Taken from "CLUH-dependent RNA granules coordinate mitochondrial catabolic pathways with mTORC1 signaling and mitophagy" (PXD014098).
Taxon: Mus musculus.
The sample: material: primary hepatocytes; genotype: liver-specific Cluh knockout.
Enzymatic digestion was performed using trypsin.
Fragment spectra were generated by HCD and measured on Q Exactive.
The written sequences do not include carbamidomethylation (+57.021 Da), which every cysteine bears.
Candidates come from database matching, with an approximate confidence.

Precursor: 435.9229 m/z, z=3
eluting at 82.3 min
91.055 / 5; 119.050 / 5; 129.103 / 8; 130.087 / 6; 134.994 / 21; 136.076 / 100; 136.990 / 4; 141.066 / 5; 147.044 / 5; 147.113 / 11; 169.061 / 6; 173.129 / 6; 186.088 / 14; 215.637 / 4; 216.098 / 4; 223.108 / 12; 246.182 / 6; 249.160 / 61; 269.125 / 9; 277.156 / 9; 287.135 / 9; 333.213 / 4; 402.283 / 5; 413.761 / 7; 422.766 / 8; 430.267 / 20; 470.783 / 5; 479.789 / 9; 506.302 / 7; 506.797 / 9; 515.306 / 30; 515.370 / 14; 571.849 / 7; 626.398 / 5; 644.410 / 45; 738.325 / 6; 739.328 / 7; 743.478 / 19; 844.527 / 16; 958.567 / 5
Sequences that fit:
* YIANTVELRVK (prob. 0.99)
Formula: C59H100N16O17
Monoisotopic mass: 1304.7452 Da
Explained intensity: 80%
Bond coverage: 10 of 10
Annotated peaks: 129.103 [y1-H2O], 130.087 [y1-NH3], 136.076 [Imm-Y], 147.113 [y1], 186.088 [internal AN], 216.098 [internal NT], 246.182 [y2], 249.160 [a2], 269.125 [internal ANT-H2O], 277.156 [b2], 287.135 [internal ANT], 402.283 [y3], 413.761 [y7-H2O^2+], 422.766 [y7^2+], 470.783 [y8-H2O^2+], 479.789 [y8^2+], 506.302 [y9-H2O^2+], 506.797 [y9-NH3^2+], 515.306 [y9^2+], 515.370 [y4], 571.849 [y10^2+], 626.398 [y5-H2O], 644.410 [y5], 743.478 [y6], 844.527 [y7], 958.567 [y8]